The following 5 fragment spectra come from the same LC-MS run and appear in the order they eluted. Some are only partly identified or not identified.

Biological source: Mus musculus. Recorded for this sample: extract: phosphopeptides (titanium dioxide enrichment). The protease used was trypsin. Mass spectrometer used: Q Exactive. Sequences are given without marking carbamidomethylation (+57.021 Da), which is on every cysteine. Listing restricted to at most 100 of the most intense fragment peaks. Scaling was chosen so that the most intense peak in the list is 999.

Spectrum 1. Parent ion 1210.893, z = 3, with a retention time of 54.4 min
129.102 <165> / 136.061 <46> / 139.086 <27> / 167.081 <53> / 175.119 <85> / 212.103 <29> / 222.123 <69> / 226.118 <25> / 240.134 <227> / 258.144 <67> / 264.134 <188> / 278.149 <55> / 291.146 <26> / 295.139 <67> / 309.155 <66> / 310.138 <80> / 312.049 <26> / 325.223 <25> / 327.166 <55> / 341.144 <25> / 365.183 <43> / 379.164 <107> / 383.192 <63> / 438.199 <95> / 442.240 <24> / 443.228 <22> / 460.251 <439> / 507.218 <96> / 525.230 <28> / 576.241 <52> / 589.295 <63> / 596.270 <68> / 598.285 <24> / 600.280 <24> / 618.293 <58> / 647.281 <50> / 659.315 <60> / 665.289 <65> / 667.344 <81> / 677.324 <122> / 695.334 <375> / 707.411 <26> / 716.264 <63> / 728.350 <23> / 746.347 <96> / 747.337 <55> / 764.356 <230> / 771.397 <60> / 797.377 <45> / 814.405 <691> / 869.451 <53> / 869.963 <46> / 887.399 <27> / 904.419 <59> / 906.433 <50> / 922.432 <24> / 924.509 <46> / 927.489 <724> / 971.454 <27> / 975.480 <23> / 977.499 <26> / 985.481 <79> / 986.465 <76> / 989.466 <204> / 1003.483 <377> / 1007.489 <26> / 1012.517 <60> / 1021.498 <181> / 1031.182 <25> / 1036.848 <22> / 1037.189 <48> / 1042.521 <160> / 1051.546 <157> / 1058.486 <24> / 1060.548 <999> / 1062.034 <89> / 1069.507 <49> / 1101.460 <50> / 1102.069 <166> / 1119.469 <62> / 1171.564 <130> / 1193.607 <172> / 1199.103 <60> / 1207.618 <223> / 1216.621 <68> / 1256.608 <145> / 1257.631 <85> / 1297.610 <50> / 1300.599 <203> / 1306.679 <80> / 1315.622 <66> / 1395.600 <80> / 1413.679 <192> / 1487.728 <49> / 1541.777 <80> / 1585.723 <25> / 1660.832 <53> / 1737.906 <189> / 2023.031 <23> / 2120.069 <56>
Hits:
#1 EKS(+79.97)PPDQSAVPNT(+79.97)PPSTPVKLEEDLPQEPTSR [95%]
Modified residues: phosphorylation on S3 and phosphorylation on T13
Theoretical neutral mass: 3629.6539 Da
Protein match: Alpha-adducin (Add1, Q9QYC0)
What each peak is: y1 = 175.12, int(PN) = 212.10, int(PQ) = 226.12, b2-18 = 240.13, b2 = 258.14, int(PPD) = 310.14, int(PVK) = 325.22, b3-98 = 327.17, int(PDQ) = 341.14, int(PPST) = 383.19, int(PPDQ) = 438.20, y4-18 = 442.24, y4-17 = 443.23, y4 = 460.25, int(PPDQS) = 525.23, y5 = 589.30, int(PPDQSA) = 596.27, int(PDQSAV) = 598.29, b6-18 = 716.26, b7-98 = 764.36, y13^2 = 771.40, y7-17 = 797.38, y7 = 814.41, y15^2 = 869.45, b9-98 = 922.43, y8 = 927.49, b10-98 = 1021.50, y9 = 1042.52, y19-18^2 = 1051.55, y19^2 = 1060.55, y29^3 = 1069.51, b10-18 = 1101.46, y20-98^2 = 1102.07, b10 = 1119.47, y10 = 1171.56, y22-98^2 = 1207.62, y22^2 = 1256.61, y23-17^2 = 1297.61, y11 = 1300.60, y12 = 1413.68, y13 = 1541.78, y15 = 1737.91, y18 = 2023.03, y19 = 2120.07

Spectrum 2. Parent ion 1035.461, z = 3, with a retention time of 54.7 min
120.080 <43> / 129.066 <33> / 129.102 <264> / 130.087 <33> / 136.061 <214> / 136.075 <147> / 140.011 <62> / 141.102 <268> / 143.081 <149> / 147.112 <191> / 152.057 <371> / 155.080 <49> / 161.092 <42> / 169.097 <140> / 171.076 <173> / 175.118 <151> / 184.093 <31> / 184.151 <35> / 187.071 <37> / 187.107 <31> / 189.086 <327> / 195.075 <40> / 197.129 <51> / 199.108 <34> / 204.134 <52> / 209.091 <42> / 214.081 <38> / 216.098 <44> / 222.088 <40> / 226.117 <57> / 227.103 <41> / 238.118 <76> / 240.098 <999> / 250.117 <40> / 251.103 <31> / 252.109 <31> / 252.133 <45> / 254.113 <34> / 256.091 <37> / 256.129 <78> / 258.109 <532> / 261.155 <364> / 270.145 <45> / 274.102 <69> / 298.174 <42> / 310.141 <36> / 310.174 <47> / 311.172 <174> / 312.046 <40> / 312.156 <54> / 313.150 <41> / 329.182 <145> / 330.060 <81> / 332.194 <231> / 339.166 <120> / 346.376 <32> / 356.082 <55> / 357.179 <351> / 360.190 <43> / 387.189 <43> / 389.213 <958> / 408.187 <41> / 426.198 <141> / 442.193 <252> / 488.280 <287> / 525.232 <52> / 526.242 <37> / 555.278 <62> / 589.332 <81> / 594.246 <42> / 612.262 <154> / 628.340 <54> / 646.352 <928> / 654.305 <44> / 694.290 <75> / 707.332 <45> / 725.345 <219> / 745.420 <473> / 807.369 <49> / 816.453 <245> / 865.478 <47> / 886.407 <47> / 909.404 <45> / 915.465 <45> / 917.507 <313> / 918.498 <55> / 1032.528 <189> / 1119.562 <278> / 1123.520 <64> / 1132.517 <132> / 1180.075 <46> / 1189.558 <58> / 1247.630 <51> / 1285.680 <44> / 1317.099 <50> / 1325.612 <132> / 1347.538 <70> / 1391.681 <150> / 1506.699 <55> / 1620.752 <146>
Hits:
#1 STS(+79.97)VSGEIYTLEHNDGSQSDTAVGTVGAGGK [80%]
#2 S(+79.97)TSVSGEIYTLEHNDGSQSDTAVGTVGAGGK [10%]
#3 ST(+79.97)SVSGEIYTLEHNDGSQSDTAVGTVGAGGK [5%]
Protein match: Regulating synaptic membrane exocytosis protein 1 (Rims1, Q99NE5)
What each peak is under the best match: int(GA) = 129.07, y1-18 = 129.10, y1-17 = 130.09, Y immonium = 136.08, y1 = 147.11, a2 = 161.09, b2-18 = 171.08, int(GE) = 187.07, y2-17 = 187.11, b2 = 189.09, y2 = 204.13, int(SQ) = 216.10, int(HN) = 252.11, int(SGE-18) = 256.09, b3-98 = 258.11, y3 = 261.16, int(SGE) = 274.10, int(TAVG) = 329.18, y4 = 332.19, b3 = 356.08, b4-98 = 357.18, int(SGEI) = 387.19, y5 = 389.21, y6 = 488.28, y7 = 589.33, y8-18 = 628.34, y8 = 646.35, y9 = 745.42, y10 = 816.45, y11 = 917.51, y12 = 1032.53, y13 = 1119.56, y23-18^2 = 1123.52, y23^2 = 1132.52, y24-18^2 = 1180.08, y14 = 1247.63, y27-17^2 = 1317.10, y27^2 = 1325.61, y16 = 1391.68, y17 = 1506.70, y18 = 1620.75

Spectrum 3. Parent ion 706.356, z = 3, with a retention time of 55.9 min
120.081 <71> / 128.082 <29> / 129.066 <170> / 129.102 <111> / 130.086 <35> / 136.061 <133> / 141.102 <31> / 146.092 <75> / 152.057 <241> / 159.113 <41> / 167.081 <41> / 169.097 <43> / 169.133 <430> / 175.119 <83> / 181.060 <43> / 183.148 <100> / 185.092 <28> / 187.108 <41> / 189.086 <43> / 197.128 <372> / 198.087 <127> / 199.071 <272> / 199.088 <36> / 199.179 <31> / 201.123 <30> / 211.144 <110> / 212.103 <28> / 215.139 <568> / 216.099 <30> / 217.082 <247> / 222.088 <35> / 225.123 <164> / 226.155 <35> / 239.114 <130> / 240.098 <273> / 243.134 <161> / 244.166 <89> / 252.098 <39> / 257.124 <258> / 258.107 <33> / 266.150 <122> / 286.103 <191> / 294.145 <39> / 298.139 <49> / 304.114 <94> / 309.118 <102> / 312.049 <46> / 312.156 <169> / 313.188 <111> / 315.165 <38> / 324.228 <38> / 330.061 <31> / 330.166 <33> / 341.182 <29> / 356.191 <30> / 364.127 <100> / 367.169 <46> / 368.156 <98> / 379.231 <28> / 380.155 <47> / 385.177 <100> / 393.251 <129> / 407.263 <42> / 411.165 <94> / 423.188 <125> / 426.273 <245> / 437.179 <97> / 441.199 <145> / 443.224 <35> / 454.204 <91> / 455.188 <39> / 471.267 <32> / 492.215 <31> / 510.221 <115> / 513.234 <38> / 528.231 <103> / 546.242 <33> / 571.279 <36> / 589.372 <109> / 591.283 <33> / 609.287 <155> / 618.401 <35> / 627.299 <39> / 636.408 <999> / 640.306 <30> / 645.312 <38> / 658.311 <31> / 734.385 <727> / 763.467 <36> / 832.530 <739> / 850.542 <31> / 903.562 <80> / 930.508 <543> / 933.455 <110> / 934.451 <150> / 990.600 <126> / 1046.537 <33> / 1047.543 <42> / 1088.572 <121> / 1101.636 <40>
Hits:
#1 ELSESVQQQSAPVPLIS(+79.97)PK [99%]
Modified residues: phosphorylation on S17
Theoretical neutral mass: 2116.0453 Da
Protein match: Protein kinase C binding protein 1 (Zmynd8, Q80Y82)
What each peak is: y1-18 = 129.10, y1-17 = 130.09, int(AP-28) = 141.10, int(SV-28) = 159.11, int(AP) = 169.10, int(PV-28) = 169.13, int(PL-28) = 183.15, int(SV) = 187.11, int(SE-28) = 189.09, int(PV) = 197.13, int(QS-18) = 198.09, int(SE-18) = 199.07, int(LS) = 201.12, int(PL) = 211.14, a2 = 215.14, int(QS) = 216.10, int(SE) = 217.08, b2-18 = 225.12, y2-18 = 226.16, b2 = 243.13, y2 = 244.17, int(QQ) = 257.12, int(SES-18) = 286.10, int(SES) = 304.11, b3-18 = 312.16, y3-98 = 313.19, int(SVQ) = 315.17, int(PLI) = 324.23, b3 = 330.17, int(VQQ) = 356.19, int(PVPL) = 407.26, y3 = 411.17, y4-98 = 426.27, b4-18 = 441.20, int(SVQQ) = 443.22, b5-18 = 528.23, b5 = 546.24, b6-18 = 627.30, y6-98 = 636.41, b6 = 645.31, y6 = 734.39, y8-98 = 832.53, y9-98 = 903.56, y8 = 930.51, y10-98 = 990.60, y10 = 1088.57

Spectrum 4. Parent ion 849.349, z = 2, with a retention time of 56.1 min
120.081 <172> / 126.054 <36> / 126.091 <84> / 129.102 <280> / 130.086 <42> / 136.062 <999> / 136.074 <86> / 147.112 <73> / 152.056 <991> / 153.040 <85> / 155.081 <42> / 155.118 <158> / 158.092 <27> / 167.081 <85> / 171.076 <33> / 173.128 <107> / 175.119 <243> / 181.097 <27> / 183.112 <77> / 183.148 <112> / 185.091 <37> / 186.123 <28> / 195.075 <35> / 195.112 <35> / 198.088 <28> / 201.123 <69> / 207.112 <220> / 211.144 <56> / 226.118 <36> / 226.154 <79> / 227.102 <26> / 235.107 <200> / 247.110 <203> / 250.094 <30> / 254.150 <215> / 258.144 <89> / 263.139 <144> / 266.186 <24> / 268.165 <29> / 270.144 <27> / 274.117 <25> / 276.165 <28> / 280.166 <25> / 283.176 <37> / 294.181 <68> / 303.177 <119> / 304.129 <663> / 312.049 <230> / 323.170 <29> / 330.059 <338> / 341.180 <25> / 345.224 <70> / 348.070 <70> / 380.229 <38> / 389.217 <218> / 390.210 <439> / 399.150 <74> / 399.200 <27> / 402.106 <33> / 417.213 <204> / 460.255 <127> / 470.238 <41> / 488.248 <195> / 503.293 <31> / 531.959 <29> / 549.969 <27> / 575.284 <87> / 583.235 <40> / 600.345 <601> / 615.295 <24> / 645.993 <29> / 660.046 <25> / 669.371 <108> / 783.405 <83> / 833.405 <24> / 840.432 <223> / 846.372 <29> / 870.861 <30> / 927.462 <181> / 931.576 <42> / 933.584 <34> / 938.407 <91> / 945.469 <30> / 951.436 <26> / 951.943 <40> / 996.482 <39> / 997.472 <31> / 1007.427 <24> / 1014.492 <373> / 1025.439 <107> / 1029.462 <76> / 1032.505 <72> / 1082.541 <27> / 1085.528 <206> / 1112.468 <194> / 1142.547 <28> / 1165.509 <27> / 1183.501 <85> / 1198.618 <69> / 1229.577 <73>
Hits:
#1 SFS(+79.97)LASSGNS(+79.97)PISQR [95%]
Modified residues: phosphorylation on S3 and phosphorylation on S10
Theoretical neutral mass: 1696.6859 Da
Protein match: Oxysterol-binding protein-related protein 11 (Osbpl11, Q8CI95)
What each peak is: F immonium = 120.08, y1-17 = 158.09, int(IS-28) = 173.13, y1 = 175.12, int(IS-18) = 183.11, int(PI-28) = 183.15, int(IS) = 201.12, a2 = 207.11, int(PI) = 211.14, b2 = 235.11, y2 = 303.18, b3-98 = 304.13, y3 = 390.21, b3 = 402.11, b4-98 = 417.21, b5-98 = 488.25, y4 = 503.29, b6-98 = 575.28, y5 = 600.35, y6-98 = 669.37, y7-98 = 783.41, y8-98 = 840.43, y9-98 = 927.46, y8 = 938.41, y9-18 = 1007.43, y10-98 = 1014.49, y9 = 1025.44, y11-98 = 1085.53, y10 = 1112.47, y11 = 1183.50, y12-98 = 1198.62

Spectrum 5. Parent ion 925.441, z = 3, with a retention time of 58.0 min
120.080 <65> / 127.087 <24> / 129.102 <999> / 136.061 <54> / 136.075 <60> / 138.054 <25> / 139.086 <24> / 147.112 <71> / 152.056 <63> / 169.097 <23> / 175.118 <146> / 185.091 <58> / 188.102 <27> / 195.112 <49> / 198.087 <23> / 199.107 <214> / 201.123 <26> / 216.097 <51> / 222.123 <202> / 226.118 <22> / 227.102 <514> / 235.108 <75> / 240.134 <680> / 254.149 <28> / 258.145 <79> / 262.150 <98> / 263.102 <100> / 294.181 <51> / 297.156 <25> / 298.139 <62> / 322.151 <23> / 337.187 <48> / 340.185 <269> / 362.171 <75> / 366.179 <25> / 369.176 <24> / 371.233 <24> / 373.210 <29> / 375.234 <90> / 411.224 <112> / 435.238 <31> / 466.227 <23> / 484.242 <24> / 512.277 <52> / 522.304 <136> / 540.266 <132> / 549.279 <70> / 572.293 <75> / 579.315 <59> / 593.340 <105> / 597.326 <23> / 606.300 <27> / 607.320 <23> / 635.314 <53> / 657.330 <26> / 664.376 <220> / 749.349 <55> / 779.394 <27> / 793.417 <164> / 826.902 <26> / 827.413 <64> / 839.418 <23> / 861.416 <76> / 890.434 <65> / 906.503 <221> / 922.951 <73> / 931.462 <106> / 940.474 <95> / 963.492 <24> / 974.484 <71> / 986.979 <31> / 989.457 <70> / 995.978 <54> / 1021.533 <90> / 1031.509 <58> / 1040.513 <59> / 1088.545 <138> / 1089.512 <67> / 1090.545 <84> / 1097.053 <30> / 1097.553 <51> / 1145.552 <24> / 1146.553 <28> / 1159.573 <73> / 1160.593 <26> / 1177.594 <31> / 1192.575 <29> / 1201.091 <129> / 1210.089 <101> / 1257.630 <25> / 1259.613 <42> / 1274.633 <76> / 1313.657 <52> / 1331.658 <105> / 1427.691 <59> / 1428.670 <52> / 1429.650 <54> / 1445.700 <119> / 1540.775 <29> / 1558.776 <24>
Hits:
#1 EKPELAEPSHLNGPSS(+79.97)DLEAAFLSR [80%]
#2 EKPELAEPSHLNGPS(+79.97)SDLEAAFLSR [20%]
Protein match: Serine/threonine-protein kinase WNK1 (Wnk1, P83741)
What each peak is under the best match: F immonium = 120.08, b3-18^2 = 169.10, y1 = 175.12, b2-18 = 240.13, b2 = 258.15, y2 = 262.15, int(AEP) = 298.14, int(PSH) = 322.15, b3-18 = 337.19, int(PEL) = 340.19, y3 = 375.23, int(PELA) = 411.22, int(PSHL) = 435.24, b4-18 = 466.23, b4 = 484.24, y4 = 522.30, int(PELAE) = 540.27, int(PSHLN) = 549.28, b5-18 = 579.32, y5 = 593.34, b5 = 597.33, int(PSHLNG) = 606.30, b11-18^2 = 607.32, y6 = 664.38, b7-18 = 779.39, y7 = 793.42, y8 = 906.50, y18-98^2 = 940.47, b9-18 = 963.49, y18^2 = 989.46, y9 = 1021.53, y20-98^2 = 1040.51, y20^2 = 1089.51, y10-98 = 1090.55, y21-98^2 = 1097.05, y21-98^2 M+1 = 1097.55, y11-98 = 1177.59, y23-98^2 = 1210.09, y12-98 = 1274.63, y13-98 = 1331.66, y13 = 1429.65, y14-98 = 1445.70, y15-98 = 1558.78